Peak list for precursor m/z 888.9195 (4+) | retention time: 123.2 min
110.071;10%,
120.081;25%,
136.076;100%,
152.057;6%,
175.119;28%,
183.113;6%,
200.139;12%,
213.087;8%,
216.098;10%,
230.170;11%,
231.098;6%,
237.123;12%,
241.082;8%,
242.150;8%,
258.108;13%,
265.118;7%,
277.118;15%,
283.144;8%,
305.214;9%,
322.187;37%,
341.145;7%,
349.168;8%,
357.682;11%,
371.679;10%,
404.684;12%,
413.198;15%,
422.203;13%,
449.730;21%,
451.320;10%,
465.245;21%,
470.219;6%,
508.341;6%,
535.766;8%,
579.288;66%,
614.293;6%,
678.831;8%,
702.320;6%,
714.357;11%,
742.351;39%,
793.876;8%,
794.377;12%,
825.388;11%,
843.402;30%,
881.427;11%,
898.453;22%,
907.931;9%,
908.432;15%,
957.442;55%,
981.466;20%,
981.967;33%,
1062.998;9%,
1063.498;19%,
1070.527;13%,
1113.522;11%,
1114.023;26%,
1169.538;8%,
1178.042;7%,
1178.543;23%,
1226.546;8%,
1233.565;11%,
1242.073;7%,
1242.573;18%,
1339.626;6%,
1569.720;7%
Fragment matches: 120.081 is Imm-F, 136.076 is Imm-Y, 175.119 is y1, 213.087 is internal ET-H2O, 216.098 is internal TN, 231.098 is internal ET, 237.123 is internal YT-CO, 242.150 is internal IQ, 258.108 is internal QE, 265.118 is internal YT, 277.118 is internal FE, 305.214 is intact tag, 322.187 is y2, 449.730 is y6^2, 465.245 is b1, 579.288 is b2, 614.293 is y4, 678.831 is y10^2, 714.357 is a3, 742.351 is b3, 793.876 is y12^2, 794.377 is y12^2+i, 825.388 is b4-H2O, 843.402 is b4, 881.427 is y6-NH3, 898.453 is y6, 907.931 is y14^2, 908.432 is y14^2+i, 957.442 is b5, 981.466 is y15^2, 981.967 is y15^2+i, 1062.998 is y16^2, 1063.498 is y16^2+i, 1070.527 is b6, 1113.522 is y17^2, 1114.023 is y17^2+i, 1169.538 is y18-NH3^2, 1178.042 is y18^2, 1226.546 is y9-NH3, 1233.565 is y19-NH3^2, 1242.073 is y19^2, 1242.573 is y19^2+i, 1339.626 is y10-NH3, 1569.720 is y12-NH3
Best match: [TMTpro]-C[Carbamidomethyl]NYTNIQETYFEVTELTEDQRYEFR
Probability: 0.99
Modified residues: a TMTpro tag on the N-terminus and carbamidomethylation on C1; Molecular formula: C150[13C]7H231N37[15N]2O53S; Monoisotopic mass: 3551.6476 Da; Precursor error: +0.4 ppm; Matched intensity: 81%; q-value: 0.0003; Protein's organism: Homo sapiens; Measured neutral mass: 3551.649 Da

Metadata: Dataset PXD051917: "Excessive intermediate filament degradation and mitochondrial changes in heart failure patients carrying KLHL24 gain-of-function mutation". The sample was taken from Homo sapiens. The proteins underwent trypsin digestion. MS2 spectra: HCD, acquired on Orbitrap Exploris 480.